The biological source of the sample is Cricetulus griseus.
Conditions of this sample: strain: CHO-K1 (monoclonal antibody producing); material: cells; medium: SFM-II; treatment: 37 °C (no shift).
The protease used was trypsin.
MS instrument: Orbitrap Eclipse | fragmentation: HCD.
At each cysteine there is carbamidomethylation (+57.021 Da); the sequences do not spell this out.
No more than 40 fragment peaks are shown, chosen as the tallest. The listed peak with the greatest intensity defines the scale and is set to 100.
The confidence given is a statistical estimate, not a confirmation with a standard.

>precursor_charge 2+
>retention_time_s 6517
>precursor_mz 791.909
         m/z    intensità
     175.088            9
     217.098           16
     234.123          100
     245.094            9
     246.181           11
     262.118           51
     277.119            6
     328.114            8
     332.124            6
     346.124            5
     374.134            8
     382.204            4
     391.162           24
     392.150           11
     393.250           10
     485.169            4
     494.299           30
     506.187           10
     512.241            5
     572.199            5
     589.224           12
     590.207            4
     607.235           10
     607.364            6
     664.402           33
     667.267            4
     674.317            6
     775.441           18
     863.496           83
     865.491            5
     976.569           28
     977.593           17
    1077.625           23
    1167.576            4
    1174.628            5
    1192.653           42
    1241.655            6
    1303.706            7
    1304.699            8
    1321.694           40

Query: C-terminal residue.
Lysine, K.

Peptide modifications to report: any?
No, there is none to report.

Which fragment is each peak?
a2	234.123
b2-NH3	245.094
y2	246.181
b2	262.118
int. FE	277.119
int. EDT-H2O	328.114
int. EDT	346.124
b3-NH3	374.134
b3	391.162
y3	393.250
y4	494.299
b4	506.187
b5-H2O	589.224
b5-NH3	590.207
b5	607.235
y6	664.402
y7-NH3	775.441
y8	863.496
y10	1077.625
y11	1192.653
y12	1321.694

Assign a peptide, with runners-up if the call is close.
  NFEDTIAQGITFVK 99%

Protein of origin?
Thioredoxin domain-containing protein 5 (Txndc5, A0A8C2N4D5), residues 316 to 329 (shared; other genes: 1).

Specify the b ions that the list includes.
b2, b3, b4 and b5.

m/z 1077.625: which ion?
The identity of the m/z 1077.625 peak is y10: the last 10 residues (TIAQGITFVK), charge 1+.

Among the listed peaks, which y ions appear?
y2, y3, y4, y6, y8, y10, y11 and y12.